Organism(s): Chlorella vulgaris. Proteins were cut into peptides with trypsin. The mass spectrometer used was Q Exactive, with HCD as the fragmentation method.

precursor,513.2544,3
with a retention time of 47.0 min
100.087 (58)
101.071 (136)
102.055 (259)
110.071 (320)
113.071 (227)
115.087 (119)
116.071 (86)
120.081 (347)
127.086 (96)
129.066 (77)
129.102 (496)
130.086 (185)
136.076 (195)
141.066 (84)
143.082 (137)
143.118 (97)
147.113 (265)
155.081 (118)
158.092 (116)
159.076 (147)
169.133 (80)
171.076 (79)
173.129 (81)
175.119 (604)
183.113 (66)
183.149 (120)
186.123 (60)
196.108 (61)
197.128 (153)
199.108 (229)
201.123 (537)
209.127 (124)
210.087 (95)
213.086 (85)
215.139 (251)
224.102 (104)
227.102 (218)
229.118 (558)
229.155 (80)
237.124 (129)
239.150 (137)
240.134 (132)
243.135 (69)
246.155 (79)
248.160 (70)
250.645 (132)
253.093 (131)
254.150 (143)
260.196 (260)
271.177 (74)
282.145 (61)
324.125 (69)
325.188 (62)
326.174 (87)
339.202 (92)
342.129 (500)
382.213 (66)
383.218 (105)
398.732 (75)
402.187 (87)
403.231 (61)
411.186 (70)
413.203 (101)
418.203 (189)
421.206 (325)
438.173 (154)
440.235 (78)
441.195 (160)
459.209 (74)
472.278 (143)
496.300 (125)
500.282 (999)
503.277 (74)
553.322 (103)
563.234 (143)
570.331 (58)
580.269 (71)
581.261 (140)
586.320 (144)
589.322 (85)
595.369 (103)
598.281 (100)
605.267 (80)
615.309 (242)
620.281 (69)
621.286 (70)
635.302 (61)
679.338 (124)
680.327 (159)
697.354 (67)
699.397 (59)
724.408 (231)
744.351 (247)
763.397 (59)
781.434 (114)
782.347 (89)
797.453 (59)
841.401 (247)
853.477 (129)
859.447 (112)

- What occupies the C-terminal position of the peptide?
  R, that is, arginine.

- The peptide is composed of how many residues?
  It contains 13 residues.

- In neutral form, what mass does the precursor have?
  1536.741 Da = 3 × (m/z − 1.00728).

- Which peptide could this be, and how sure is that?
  {"QKPEDVPEDPVER": "99%"}

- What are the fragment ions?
  101.071 a1; 102.055 imm E; 120.081 b2-H2O^2+; 158.092 y1-NH3; 175.119 y1; 239.150 b2-H2O; 240.134 b2-NH3; 250.645 y4^2+; 342.129 PED internal; 403.231 y3; 421.206 y7^2+; 441.195 PEDV internal; 500.282 y4; 580.269 b5-H2O; 581.261 b5-NH3; 598.281 b5; 615.309 y5; 679.338 b6-H2O; 680.327 b6-NH3; 697.354 b6; 744.351 y6; 841.401 y7